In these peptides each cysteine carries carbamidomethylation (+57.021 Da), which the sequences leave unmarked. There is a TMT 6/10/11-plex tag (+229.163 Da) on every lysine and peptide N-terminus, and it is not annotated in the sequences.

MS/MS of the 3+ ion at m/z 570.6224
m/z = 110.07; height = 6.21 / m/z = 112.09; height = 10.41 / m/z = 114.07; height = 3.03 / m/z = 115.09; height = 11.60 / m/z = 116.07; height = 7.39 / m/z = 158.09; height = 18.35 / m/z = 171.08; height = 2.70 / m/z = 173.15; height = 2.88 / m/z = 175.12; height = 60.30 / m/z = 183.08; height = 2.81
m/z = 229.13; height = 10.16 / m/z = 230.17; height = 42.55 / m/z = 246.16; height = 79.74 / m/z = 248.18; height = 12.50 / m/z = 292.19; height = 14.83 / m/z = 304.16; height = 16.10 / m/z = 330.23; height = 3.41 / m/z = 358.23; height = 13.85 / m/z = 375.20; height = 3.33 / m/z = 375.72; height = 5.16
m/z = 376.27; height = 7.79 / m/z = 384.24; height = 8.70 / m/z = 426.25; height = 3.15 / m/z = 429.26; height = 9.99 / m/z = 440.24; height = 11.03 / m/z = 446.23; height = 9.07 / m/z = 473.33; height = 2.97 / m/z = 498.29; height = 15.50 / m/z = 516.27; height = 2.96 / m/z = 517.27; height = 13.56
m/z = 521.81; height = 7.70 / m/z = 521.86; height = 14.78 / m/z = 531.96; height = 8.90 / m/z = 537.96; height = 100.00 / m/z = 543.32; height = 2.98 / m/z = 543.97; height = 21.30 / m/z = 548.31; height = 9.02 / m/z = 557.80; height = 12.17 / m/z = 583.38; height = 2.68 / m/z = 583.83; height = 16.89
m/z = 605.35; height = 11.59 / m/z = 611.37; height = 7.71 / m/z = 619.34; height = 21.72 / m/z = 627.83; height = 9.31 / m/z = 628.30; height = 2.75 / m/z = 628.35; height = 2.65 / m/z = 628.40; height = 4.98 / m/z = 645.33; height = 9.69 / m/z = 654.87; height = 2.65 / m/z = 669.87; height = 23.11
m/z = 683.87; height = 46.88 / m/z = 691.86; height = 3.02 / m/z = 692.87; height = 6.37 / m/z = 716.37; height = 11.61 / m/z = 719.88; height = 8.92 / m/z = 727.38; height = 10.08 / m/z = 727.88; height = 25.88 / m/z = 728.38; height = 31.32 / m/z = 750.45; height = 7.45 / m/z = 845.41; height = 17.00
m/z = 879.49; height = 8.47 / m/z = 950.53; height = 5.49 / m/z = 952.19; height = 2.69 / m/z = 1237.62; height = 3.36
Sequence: QAS(+79.97)LREAQAAEAR
Estimated confidence: very strong
Theoretical neutral mass: 1708.8461 Da | Error: -0.4 ppm | Intensity explained: 63% | Bond coverage: 11 of 12 | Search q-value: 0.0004
Peak annotations:
112.09	imm(R-NH3)
158.09	y1-NH3
175.12	y1
229.13	y2-NH3
230.17	whole tag
246.16	y2
330.23	a1
358.23	b1
375.20	y3
384.24	b5-H3PO4^2+
429.26	b2
446.23	y4
498.29	b3-H3PO4
517.27	y5
537.96	p-H3PO4^3+
548.31	b8-H3PO4^2+
557.80	y10^2+
583.83	b9-H3PO4^2+
611.37	b4-H3PO4
619.34	b10-H3PO4^2+
627.83	y12-H3PO4^2+
628.30	y6-NH3
645.33	y6
683.87	b11-H3PO4^2+
716.37	y7
845.41	y8

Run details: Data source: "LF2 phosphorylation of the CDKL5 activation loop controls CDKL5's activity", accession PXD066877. Species sampled: Chlamydomonas reinhardtii. The sample: method: TMT 6-plex, Q Exactive Plus. Protein digestion was performed with trypsin. Which fragmentation method? HCD.